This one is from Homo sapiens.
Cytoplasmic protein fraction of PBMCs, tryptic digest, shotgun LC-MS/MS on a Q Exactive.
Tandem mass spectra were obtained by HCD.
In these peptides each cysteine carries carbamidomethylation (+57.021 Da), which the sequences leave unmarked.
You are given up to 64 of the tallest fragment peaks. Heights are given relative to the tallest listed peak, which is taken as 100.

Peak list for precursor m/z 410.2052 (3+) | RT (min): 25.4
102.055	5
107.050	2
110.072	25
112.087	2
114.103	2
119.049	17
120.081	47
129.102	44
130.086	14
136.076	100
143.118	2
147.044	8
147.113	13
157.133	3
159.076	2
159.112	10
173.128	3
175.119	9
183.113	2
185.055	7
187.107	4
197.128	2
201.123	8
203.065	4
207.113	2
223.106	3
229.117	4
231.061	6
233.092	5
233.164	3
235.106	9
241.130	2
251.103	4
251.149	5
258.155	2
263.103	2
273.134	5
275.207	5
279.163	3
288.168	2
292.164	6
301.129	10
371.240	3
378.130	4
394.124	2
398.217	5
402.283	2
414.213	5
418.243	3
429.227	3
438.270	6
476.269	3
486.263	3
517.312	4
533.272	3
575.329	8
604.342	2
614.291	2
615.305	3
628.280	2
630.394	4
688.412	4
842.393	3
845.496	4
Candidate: YDDFLHYKK
Estimated confidence: 99%
Modifications: none | Backbone bonds with an ion: 7 of 8 | Source protein: Dipeptidyl peptidase 1 (CTSC, P53634) | Protein positions: 377-385 | Precursor neutral mass: 1227.594 Da
Peak labels: 136.076 [immonium Y]; 120.081 [immonium F]; 129.102 [y1-H2O]; 110.072 [immonium H]; 130.086 [y1-NH3]; 147.113 [y1]; 301.129 [internal HY]; 235.106 [internal DF-CO]; 575.329 [y4]; 438.270 [y3]; 292.164 [internal YK]; 231.061 [internal DD]; 398.217 [internal FLH]; 275.207 [y2]; 273.134 [internal HY-CO]; 414.213 [internal LHY]; 251.149 [internal LH]; 251.103 [a2]; 688.412 [y5]; 378.130 [internal DDF]; 203.065 [internal DD-CO]; 429.227 [internal HYK]; 533.272 [y8++]; 418.243 [y6++]; 279.163 [y6+++]; 288.168 [y4++]; 263.103 [internal DF]; 394.124 [b3]